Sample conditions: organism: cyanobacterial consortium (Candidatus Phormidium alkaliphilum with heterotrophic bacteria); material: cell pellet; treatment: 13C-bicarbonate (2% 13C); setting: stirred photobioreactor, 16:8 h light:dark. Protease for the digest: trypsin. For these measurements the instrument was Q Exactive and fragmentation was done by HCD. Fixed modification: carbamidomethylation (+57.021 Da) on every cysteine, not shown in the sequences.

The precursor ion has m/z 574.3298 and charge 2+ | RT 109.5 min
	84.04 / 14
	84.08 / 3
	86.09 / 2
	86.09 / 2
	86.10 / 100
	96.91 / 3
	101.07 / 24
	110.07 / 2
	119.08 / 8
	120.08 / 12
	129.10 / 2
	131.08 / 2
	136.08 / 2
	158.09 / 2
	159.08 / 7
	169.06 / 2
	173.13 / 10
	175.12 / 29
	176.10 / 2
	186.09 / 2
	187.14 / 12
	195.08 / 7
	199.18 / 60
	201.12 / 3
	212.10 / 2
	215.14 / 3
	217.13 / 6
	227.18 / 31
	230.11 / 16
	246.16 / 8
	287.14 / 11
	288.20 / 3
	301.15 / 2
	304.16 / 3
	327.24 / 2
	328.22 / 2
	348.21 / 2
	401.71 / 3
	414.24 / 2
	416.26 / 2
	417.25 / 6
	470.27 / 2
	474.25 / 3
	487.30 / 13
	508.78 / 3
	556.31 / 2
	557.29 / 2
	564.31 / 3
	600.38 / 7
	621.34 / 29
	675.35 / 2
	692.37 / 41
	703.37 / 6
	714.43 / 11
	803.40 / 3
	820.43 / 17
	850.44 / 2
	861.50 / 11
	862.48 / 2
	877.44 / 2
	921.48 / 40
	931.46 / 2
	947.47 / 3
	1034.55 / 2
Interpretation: ILTQAGFIER, secure, 99%
Mods: none; Theoretical neutral mass: 1146.6397 Da; Matched intensity: 75%; Bonds covered: 9 of 9; Precursor neutral mass: 1146.645 Da
Ion assignments: 84.04 imm(E-H2O), 86.10 imm(L/I), 101.07 imm(Q), 120.08 imm(F), 158.09 y1-NH3, 175.12 y1, 187.14 LT-CO internal, 199.18 a2, 212.10 TQ-H2O internal, 215.14 LT internal, 227.18 b2, 230.11 TQ internal, 287.14 y2-NH3, 301.15 TQA internal, 304.16 y2, 328.22 b3, 401.71 y7-H2O^2, 417.25 y3, 508.78 y9-H2O^2, 564.31 y4, 621.34 y5, 675.35 y6-NH3, 692.37 y6, 803.40 y7-NH3, 820.43 y7, 921.48 y8, 1034.55 y9